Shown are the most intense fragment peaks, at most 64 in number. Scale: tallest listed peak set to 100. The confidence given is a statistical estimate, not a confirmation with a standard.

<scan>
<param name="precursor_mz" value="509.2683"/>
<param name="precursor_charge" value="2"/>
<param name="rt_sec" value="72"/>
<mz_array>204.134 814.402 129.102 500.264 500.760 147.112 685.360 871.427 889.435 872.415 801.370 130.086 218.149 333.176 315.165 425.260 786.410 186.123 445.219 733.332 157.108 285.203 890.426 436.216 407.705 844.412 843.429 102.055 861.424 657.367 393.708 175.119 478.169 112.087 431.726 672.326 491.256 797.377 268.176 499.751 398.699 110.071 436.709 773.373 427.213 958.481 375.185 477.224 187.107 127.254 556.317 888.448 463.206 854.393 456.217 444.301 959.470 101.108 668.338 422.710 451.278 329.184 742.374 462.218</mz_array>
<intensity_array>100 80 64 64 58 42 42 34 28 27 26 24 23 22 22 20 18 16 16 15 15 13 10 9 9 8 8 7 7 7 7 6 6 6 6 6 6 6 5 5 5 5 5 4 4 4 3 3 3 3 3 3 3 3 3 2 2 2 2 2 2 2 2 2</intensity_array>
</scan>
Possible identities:
* RKPSSEEGK: 99%
PTMs: none
Molecular formula: C41H72N14O16
Monoisotopic mass: 1016.5251 Da
Error: -3.0 ppm
Bond coverage: 6 of 8
Protein: FH1/FH2 domain-containing protein 1 (FHOD1, Q9Y613)
Species: Homo sapiens
Peak annotations:
ion	m/z
y1	147.112
y2	204.134
y3	333.176
y4	462.218
y7	733.332
y8	861.424
b2	285.203
b5	556.317
b6	685.360
b7	814.402
b7²⁺	407.705
b8	871.427
b8²⁺	436.216
y1-H2O	129.102
y1-NH3	130.086
y2-H2O	186.123
y2-NH3	187.107
y3-H2O	315.165
b2-NH3	268.176
b4-H2O	451.278
b6-NH3	668.338
b7-NH3	797.377
b7-H2O²⁺	398.699
b8-NH3	854.393
b8-H2O²⁺	427.213
a6	657.367
a7	786.410
a8	843.429
precursor-H2O²⁺	500.264
precursor-NH3²⁺	500.760
imm(K)	101.108
imm(E)	102.055
imm(R-NH3)	112.087

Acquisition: Sample species: Homo sapiens. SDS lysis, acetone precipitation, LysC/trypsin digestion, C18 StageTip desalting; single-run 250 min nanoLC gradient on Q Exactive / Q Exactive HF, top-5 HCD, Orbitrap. Experimental condition: material: cell line; strain: 59M. The digestion used trypsin. Ions fragmented via HCD.